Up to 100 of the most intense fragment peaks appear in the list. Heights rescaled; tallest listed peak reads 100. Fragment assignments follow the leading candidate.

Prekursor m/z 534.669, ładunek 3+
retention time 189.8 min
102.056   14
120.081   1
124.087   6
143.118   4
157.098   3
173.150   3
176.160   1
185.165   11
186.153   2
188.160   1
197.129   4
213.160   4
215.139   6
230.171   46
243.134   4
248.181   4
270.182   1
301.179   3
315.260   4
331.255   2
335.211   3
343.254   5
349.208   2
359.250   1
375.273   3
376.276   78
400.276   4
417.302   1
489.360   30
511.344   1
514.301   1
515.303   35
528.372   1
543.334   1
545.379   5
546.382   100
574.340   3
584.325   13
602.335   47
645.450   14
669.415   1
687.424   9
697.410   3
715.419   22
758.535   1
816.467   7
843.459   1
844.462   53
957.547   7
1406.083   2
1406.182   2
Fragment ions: y1 +K[TMT6plex] = 376.276, y2 +L = 489.360, y3 +G = 546.382, y4 +V = 645.450, y5 +I = 758.535, b1 +[TMT6plex]-I = 343.254, b2 +G = 400.276, b3 +D = 515.303, b4 +S = 602.335, b5 +I = 715.419, b6 +E = 844.462, b7 +I = 957.547, y1-17 = 359.250, y3-18 = 528.372, b4-18 = 584.325, b5-18 = 697.410, a1 = 315.260, a4 = 574.340, a5 = 687.424, a6 = 816.467, internal VG = 157.098, internal IV-28 = 185.165, internal IV = 213.160, internal IE-28 = 215.139, internal IE = 243.134, internal IVG = 270.182, E immonium = 102.056, tag ion = 230.171
ID: [TMT6plex]-IGDSIEIVGLK[TMT6plex], 99%
Modifications: a TMT 6/10/11-plex tag on the N-terminus and a TMT 6/10/11-plex tag on K11
Theoretical neutral mass: 1600.9806 Da
Share of listed intensity explained: 90%
Bonds covered: 10 of 10
Source protein: Elongation factor Tu (tufA, H9LTD1)

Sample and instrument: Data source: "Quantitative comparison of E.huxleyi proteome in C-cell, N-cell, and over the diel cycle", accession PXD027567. The biological material was derived from Emiliania huxleyi. The protease used was trypsin. Recorded with HCD fragmentation (instrument: Q Exactive HF).